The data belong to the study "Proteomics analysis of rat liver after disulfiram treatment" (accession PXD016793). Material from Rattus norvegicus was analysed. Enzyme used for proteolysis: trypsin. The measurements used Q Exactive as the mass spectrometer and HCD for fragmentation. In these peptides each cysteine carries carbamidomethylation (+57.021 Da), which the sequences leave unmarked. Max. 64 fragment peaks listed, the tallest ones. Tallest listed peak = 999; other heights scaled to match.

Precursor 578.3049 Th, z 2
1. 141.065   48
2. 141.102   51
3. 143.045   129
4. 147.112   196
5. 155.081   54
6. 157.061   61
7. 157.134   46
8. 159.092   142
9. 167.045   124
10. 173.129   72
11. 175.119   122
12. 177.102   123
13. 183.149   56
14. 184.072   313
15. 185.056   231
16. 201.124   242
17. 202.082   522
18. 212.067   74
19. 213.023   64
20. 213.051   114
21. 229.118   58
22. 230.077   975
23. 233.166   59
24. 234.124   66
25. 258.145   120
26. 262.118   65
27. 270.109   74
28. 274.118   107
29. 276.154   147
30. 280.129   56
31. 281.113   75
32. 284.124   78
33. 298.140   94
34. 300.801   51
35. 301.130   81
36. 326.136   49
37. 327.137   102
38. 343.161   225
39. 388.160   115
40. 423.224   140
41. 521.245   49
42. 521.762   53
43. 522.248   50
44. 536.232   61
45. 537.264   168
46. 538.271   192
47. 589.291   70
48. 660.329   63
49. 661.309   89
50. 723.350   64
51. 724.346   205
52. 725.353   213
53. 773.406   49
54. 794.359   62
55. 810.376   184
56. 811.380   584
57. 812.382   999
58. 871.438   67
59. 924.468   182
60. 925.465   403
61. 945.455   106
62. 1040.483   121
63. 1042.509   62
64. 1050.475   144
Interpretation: LPGDLAGDLER
Match confidence: 90%
Not ruled out: none
Chemical formula: C49H82N14O18; Explained intensity: 6%; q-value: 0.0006; Taxon: Rattus norvegicus; Observed mass: 1154.595 Da; Residues the ladder does not order: G3-D4, G7-E10
Assignments: y_1+ 175.119, a_2+ 183.149, y_10++ 521.762, y_5+ 589.291, y_6+ 660.329, y_7+ 773.406, y_9+ 945.455, y_10+ 1042.509
Likely also present: NDISWNFEK/2 at m/z 576.77, with y_1+ 147.112, b_2+ 230.077, y_2+ 276.154, b_3+ 343.161, y_3+ 423.224, y_4+ 537.264, y_6+ 810.376